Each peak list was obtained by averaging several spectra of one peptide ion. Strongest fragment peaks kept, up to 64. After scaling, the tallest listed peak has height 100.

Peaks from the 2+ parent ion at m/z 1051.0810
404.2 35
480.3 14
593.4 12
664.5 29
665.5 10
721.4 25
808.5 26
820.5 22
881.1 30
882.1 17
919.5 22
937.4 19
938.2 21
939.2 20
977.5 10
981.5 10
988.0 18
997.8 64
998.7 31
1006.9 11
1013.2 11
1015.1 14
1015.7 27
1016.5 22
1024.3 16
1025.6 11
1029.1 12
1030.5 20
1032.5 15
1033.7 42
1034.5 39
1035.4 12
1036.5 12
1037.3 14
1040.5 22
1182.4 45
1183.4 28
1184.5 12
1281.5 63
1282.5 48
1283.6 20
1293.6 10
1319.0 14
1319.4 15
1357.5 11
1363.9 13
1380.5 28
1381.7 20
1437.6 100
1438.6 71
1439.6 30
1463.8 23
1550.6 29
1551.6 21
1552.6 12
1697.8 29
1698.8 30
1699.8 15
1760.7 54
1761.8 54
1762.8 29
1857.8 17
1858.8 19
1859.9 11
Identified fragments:
404.2 → y(3) +C(+57.02)PK
808.5 → y(7)
1182.4 → y(10) +ENM
1281.5 → y(11) +V
1380.5 → y(12) +V
1437.6 → y(13) +G
1550.6 → y(14) +I
1760.7 → y(16) +PI
881.1 → y(16)++
937.4 → y(17)++ +L
664.5 → b(6)
820.5 → b(8) +GV
919.5 → b(9) +V
1293.6 → b(12) +ENM
1697.8 → b(16)
1857.8 → b(17) +C(+57.02)
1030.5 → b(10)-H2O
721.4 → b(7) or y(6)
665.5 → b(6) isotope
1183.4 → y(10) isotope
1282.5 → y(11) isotope
1381.7 → y(12) isotope
1438.6 → y(13) isotope
1551.6 → y(14) isotope
1698.8 → b(16) isotope
1761.8 → y(16) isotope
1858.8 → b(17) isotope
Peptide matches:
1) VKLPIIGVVENMSGFIC(+57.02)PK | almost certain
Theoretical neutral mass: 2100.1475 Da; Backbone bonds with an ion: 10 of 18; Protein match: Cytosolic Fe-S cluster assembly factor NUBP1 (Nubp1, Q5I0L4); Location: 219-237; Organism: Rattus norvegicus

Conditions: Organism of origin: Rattus norvegicus. Note that fragmentation was by CID. Fragment masses are of low resolution, good to about 0.5 m/z.